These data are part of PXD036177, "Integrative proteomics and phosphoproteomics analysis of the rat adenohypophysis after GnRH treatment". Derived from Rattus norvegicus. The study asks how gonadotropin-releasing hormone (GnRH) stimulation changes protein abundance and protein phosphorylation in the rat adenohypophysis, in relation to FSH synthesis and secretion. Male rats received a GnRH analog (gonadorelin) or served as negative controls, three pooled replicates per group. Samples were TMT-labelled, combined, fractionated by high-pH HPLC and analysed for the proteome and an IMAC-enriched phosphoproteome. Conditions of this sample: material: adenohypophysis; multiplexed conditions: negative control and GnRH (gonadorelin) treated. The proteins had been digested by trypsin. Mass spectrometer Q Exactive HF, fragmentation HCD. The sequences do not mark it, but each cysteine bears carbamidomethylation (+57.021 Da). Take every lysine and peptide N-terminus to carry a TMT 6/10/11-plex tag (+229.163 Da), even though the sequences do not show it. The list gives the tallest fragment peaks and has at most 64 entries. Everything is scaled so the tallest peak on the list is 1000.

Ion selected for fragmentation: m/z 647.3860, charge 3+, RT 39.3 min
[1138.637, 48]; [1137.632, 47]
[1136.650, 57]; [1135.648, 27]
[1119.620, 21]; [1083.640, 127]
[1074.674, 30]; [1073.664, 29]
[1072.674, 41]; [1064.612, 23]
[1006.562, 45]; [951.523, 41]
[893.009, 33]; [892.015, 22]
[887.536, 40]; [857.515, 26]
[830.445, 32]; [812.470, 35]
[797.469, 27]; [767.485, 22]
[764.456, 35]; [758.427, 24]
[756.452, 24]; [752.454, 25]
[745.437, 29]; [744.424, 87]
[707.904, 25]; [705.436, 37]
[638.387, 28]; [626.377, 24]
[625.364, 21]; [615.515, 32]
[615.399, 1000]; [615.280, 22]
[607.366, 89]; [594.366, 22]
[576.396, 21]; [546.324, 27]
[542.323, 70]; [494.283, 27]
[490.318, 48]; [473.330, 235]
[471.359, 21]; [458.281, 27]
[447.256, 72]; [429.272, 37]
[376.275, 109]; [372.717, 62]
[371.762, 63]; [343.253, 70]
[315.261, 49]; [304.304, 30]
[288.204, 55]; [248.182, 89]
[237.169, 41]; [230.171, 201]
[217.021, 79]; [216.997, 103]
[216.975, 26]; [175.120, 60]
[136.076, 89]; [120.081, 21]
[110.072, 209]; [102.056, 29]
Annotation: 110.072 = immonium H; 230.171 = whole tag; 1083.640 = y7+; 607.366 = b3+; 136.076 = immonium Y; 744.424 = b4+; 542.323 = y7++; 371.762 = y4++; 372.717 = b4++; 175.120 = y1+; 429.272 = y5++; 812.470 = internal PEDLK; 102.056 = immonium E; 494.283 = b2+; 857.515 = b5+
Interpretation: YTIHIPEDLKPR 0.99
Modifications: only the fixed ones
Elemental formula: C84[13C]8H148N20[15N]2O23
Bond coverage: 7 of 11
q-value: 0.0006
From protein: Aconitase 1 (Aco1, A0A8I5ZLC2)
Residues: 835-846
Precursor neutral mass: 1939.136 Da
Stretches of unproven order: Y1-T2, P6-E7, L9-P11